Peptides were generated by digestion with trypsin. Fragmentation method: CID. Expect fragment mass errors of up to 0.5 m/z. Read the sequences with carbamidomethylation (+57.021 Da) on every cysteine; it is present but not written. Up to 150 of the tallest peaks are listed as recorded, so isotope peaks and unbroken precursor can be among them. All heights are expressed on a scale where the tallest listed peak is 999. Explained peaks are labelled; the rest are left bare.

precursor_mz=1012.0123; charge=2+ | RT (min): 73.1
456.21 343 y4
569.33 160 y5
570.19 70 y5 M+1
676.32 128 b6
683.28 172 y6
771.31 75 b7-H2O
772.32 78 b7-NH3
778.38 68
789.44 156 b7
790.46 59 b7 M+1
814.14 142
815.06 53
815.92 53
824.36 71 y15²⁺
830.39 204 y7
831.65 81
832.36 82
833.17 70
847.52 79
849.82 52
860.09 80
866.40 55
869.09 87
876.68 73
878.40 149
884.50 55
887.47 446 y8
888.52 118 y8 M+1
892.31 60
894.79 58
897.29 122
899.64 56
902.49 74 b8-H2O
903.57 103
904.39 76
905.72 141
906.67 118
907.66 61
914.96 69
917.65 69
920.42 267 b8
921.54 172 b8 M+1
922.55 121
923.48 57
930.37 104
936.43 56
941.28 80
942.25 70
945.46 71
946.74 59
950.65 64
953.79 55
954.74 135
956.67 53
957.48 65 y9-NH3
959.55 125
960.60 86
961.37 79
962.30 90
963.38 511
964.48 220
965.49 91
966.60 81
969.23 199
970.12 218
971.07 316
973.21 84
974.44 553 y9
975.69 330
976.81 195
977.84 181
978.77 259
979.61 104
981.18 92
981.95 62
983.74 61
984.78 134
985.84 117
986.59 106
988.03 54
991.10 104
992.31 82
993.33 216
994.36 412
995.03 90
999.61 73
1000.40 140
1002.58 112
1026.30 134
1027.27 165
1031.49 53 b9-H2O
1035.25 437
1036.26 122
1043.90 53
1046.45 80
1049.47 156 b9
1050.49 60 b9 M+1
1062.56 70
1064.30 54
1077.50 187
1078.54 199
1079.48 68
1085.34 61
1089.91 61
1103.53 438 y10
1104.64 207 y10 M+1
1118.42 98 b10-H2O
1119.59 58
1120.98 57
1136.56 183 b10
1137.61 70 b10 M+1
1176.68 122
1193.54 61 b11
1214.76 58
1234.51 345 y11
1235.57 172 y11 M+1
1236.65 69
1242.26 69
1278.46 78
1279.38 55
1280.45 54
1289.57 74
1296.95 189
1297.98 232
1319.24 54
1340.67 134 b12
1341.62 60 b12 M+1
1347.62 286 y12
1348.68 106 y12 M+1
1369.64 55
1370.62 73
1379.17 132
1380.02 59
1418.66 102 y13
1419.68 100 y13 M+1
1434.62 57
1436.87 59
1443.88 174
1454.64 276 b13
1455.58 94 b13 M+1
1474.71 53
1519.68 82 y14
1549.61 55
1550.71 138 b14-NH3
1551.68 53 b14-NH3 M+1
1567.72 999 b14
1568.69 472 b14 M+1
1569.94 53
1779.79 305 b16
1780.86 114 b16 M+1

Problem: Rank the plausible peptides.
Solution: LVYQTALMESGFNLPDPK [99%]

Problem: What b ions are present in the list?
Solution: b6, b7, b8, b9, b10, b11, b12, b13, b14 and b16.

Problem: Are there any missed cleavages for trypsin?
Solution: It has none.

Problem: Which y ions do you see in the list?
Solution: y4, y5, y6, y7, y8, y9, y10, y11, y12, y13, y14 and y15.

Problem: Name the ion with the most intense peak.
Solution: Peak at m/z 1567.72, assigned b14: the first 14 residues (LVYQTALMESGFNL), charge 1+.